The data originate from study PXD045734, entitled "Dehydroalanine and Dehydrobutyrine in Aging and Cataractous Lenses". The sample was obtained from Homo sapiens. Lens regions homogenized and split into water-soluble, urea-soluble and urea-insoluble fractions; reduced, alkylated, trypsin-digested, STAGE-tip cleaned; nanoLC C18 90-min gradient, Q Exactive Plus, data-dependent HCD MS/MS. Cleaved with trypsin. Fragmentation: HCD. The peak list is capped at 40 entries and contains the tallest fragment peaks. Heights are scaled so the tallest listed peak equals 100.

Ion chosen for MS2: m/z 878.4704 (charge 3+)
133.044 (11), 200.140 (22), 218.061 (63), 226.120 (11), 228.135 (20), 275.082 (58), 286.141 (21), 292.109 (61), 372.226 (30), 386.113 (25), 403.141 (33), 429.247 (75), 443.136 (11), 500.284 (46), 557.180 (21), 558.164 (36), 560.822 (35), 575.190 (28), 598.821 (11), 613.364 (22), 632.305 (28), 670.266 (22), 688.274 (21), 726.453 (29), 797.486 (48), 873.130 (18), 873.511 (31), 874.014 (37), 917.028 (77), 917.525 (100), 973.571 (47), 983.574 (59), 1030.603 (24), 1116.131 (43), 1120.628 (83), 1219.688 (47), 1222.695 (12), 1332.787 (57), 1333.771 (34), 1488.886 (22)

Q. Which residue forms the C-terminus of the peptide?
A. K = lysine.

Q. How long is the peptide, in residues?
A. Its length is 26 residues.

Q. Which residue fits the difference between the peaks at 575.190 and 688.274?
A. The gap comes to 113.084. The residue that fits is leucine or isoleucine (L/I), residue mass 113.084.

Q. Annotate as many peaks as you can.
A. 133.04 (a1+), 218.06 (b2+), 226.12 (int PQ), 275.08 (b3+), 286.14 (int GDL), 372.23 (y3+), 386.11 (b4-NH3+), 403.14 (b4+), 429.25 (y4+), 443.14 (b5-NH3+), 500.28 (y5+), 557.18 (b6-H2O+), 558.16 (b6-NH3+), 560.82 (y10++), 575.19 (b6+), 613.36 (y6+), 670.27 (b7-H2O+), 688.27 (b7+), 726.45 (y7+), 797.49 (y8+), 873.51 (y17++), 874.01 (y17++ M+1), 917.03 (y18++), 917.53 (y18++ M+1), 973.57 (y19++), 983.57 (y9+), 1116.13 (y22++), 1120.63 (y10+), 1219.69 (y11+), 1332.79 (y12+), 1488.89 (y14+)

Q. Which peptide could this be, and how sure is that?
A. C[Carbamidomethyl]GGQGDLLSGSLGVLVHWALLAGPQK (confidence 99%)

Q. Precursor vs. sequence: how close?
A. Referenced to the computed m/z of 878.4671, the error is +3.7 ppm.